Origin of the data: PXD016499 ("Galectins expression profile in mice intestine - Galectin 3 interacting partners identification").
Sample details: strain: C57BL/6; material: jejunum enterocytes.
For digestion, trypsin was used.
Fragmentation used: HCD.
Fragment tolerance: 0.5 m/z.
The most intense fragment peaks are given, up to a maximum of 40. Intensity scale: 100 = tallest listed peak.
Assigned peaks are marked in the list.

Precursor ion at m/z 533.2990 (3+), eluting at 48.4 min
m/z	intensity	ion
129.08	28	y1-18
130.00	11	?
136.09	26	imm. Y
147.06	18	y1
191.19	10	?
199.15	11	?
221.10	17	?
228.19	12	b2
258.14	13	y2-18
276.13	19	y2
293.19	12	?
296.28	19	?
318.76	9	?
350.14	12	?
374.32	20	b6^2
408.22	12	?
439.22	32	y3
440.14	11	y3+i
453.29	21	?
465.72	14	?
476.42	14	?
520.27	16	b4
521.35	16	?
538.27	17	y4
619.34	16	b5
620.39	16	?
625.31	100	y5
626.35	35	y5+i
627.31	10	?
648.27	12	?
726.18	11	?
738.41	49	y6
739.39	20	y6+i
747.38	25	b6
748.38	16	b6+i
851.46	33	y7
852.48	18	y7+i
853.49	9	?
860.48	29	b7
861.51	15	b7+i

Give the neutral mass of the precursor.
With 1.00728 as the proton mass, (m/z − 1.00728) × 3 = 1596.875 Da.

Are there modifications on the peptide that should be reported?
Nope.

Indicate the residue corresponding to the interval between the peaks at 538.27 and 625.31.
The gap comes to 87.04. The residue that fits is serine (S), residue mass 87.03.

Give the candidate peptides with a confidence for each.
VKEYVQLISVYEK 0.99

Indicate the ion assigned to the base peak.
The ion y5 gives the peak at m/z 625.31; it corresponds to the last 5 residues (SVYEK), charge 1+.

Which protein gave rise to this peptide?
Olfactomedin-4 (Olfm4, Q3UZZ4), residues 112 to 124.

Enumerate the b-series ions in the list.
b2, b4, b5, b6 and b7.